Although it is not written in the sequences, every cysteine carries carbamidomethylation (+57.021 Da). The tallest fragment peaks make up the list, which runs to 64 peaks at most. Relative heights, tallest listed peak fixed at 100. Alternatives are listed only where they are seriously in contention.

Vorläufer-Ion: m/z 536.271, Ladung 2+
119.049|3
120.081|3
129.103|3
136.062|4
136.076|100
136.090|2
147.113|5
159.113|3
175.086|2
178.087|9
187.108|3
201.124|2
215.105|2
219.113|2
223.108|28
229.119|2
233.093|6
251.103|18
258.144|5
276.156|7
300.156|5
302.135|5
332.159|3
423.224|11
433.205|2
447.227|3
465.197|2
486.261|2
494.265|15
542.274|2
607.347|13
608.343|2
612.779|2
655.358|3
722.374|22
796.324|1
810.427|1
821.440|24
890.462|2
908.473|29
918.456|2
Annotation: y1 147.113, y2 276.156, y3 423.224, y4 494.265, y5 607.347, y6 722.374, y7 821.440, y8 908.473, b2 251.103, b4 465.197, y1-H2O 129.103, y2-H2O 258.144, y8-H2O 890.462, b2-H2O 233.093, b3-H2O 332.159, a2 223.108, int(SV-CO) 159.113, int(SV) 187.108, int(DI-CO) 201.124, int(VD) 215.105, int(AF) 219.113, int(DI) 229.119, int(DIA) 300.156, int(SVD) 302.135, int(DIAF) 447.227, immonium F 120.081, immonium Y 136.076
Sequences that fit: {"YSVDIAFEK": "99%"}
Mods: none
Calculated monoisotopic mass: 1070.5284 Da
Explained intensity: 90%
Bond coverage: 8 of 8
Taxon: Hypsibius exemplaris
Residues the ladder does not order: none

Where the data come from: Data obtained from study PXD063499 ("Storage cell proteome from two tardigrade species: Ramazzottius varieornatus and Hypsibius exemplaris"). Organisms in this study: Ramazzottius varieornatus and Hypsibius exemplaris. Digest: trypsin. Recorded with HCD fragmentation (instrument: Orbitrap Exploris 480).